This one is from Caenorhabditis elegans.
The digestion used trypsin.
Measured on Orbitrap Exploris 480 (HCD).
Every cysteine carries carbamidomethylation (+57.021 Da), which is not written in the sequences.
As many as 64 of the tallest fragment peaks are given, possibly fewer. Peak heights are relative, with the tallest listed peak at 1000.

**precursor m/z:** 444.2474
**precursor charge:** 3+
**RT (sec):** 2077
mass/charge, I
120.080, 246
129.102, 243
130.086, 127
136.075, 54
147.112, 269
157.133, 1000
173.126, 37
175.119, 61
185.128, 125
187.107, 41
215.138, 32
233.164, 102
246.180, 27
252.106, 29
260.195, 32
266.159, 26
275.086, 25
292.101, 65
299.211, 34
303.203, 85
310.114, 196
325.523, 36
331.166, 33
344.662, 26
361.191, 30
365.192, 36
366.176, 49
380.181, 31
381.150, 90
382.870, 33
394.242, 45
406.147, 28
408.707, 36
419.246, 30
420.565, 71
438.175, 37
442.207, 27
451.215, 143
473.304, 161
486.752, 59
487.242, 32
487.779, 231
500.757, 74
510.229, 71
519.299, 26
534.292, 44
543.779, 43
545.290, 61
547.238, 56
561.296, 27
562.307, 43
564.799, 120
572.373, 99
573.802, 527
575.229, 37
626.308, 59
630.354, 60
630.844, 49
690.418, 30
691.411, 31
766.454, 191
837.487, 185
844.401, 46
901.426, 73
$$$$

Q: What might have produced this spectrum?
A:
  AIGDHAGHVGLGVK	0.99

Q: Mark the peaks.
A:
mz,ion
129.102,y1-H2O
130.086,y1-NH3
147.112,y1
157.133,a2
185.128,b2
246.180,y2
303.203,y3
310.114,internal-GDH
365.192,internal-AGHV
380.181,b8^2+
381.150,internal-GDHA
382.870,y12^3+
419.246,y9^2+
420.565,y13^3+
473.304,y5
487.779,y10^2+
545.290,y11^2+
564.799,y12-H2O^2+
572.373,y6
573.802,y12^2+
766.454,y8
837.487,y9